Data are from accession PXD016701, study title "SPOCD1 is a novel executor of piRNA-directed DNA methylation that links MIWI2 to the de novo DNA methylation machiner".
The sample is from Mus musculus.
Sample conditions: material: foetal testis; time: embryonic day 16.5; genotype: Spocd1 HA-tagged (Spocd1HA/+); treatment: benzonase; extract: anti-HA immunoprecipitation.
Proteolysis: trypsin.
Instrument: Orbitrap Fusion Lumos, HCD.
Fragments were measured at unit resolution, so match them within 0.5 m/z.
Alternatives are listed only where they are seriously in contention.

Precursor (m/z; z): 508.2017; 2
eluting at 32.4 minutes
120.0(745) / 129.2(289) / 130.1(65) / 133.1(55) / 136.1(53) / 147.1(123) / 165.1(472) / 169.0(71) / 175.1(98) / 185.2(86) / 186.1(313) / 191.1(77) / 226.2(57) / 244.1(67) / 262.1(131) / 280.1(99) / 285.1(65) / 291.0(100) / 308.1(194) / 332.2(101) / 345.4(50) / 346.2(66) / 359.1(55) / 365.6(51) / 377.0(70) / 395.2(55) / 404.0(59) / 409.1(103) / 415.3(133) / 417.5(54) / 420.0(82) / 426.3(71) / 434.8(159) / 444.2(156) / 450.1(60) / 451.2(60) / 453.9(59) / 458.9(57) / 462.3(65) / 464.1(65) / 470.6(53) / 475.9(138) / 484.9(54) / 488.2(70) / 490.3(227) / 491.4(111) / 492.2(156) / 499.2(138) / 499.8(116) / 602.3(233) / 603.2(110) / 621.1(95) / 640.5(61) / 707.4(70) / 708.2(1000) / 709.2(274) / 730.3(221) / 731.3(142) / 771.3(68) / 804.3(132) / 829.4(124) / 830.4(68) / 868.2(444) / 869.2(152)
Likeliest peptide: FC(+57.02)SEC(+57.02)GQK (confidence 99%)
PTMs: carbamidomethylation on C2 and carbamidomethylation on C5
Theoretical neutral mass: 1014.3899 Da
Explained intensity: 31%
Cleavages seen: 6 of 7
Species: Mus musculus
Precursor neutral mass: 1014.389 Da
Ions assigned:
y1 +K 147.1
y3 +GQ 332.2
y4 +C(+57.02) 492.2
y5 +E 621.1
y6 +S 708.2
y7 +C(+57.02) 868.2
y7++ 434.8
b2 +FC(+57.02) 308.1
b3 +S 395.2
a2 280.1
parent-H2O++ 499.2
y6 M+1 709.2